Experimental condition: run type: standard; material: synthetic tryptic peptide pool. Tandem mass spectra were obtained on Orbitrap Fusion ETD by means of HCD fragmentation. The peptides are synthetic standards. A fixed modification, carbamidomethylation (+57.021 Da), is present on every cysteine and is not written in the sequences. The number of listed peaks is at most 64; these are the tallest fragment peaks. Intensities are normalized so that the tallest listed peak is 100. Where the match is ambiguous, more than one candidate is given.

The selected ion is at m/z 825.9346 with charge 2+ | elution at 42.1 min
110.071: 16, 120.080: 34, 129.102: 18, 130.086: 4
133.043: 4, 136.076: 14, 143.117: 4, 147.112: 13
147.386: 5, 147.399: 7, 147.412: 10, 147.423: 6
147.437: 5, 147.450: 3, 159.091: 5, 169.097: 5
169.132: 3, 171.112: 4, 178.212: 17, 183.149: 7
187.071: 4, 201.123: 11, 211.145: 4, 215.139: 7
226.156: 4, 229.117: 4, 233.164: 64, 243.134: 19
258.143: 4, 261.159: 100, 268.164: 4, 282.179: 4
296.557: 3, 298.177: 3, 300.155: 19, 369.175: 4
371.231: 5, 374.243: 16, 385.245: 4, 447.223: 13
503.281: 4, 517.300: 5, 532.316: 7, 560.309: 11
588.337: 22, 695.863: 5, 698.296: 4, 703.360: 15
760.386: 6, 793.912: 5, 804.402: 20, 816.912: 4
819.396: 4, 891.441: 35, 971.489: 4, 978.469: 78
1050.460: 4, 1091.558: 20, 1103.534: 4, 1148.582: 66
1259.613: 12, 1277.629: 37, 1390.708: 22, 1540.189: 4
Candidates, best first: {"LFIEGLSSTDAEQLK": "99%"}
Chemical formula: C73H119N17O26 | Calculated monoisotopic mass: 1649.8512 Da | Bonds covered: 11 of 14 | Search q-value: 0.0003 | Termini: one end was not made by the enzyme
Interpreted peaks:
110.071: 16 [none], 120.080: 34 [F immonium], 129.102: 18 [y1-H2O], 130.086: 4 [y1-NH3]
133.043: 4 [none], 136.076: 14 [none], 143.117: 4 [int. GL-CO], 147.112: 13 [y1]
147.386: 5 [none], 147.399: 7 [none], 147.412: 10 [none], 147.423: 6 [none]
147.437: 5 [none], 147.450: 3 [none], 159.091: 5 [none], 169.097: 5 [none]
169.132: 3 [none], 171.112: 4 [int. GL], 178.212: 17 [none], 183.149: 7 [none]
187.071: 4 [int. EG], 201.123: 11 [int. LS], 211.145: 4 [none], 215.139: 7 [int. IE-CO]
226.156: 4 [none], 229.117: 4 [none], 233.164: 64 [a2], 243.134: 19 [int. IE]
258.143: 4 [int. GLS], 261.159: 100 [b2], 268.164: 4 [none], 282.179: 4 [none]
296.557: 3 [none], 298.177: 3 [none], 300.155: 19 [int. IEG], 369.175: 4 [none]
371.231: 5 [y3-NH3], 374.243: 16 [b3], 385.245: 4 [none], 447.223: 13 [int. FIEG]
503.281: 4 [b4], 517.300: 5 [y4], 532.316: 7 [a5], 560.309: 11 [b5]
588.337: 22 [y5], 695.863: 5 [y13++], 698.296: 4 [none], 703.360: 15 [y6]
760.386: 6 [y14-H2O++], 793.912: 5 [none], 804.402: 20 [y7], 816.912: 4 [none]
819.396: 4 [none], 891.441: 35 [y8], 971.489: 4 [none], 978.469: 78 [y9]
1050.460: 4 [none], 1091.558: 20 [y10], 1103.534: 4 [none], 1148.582: 66 [y11]
1259.613: 12 [y12-H2O], 1277.629: 37 [y12], 1390.708: 22 [y13], 1540.189: 4 [none]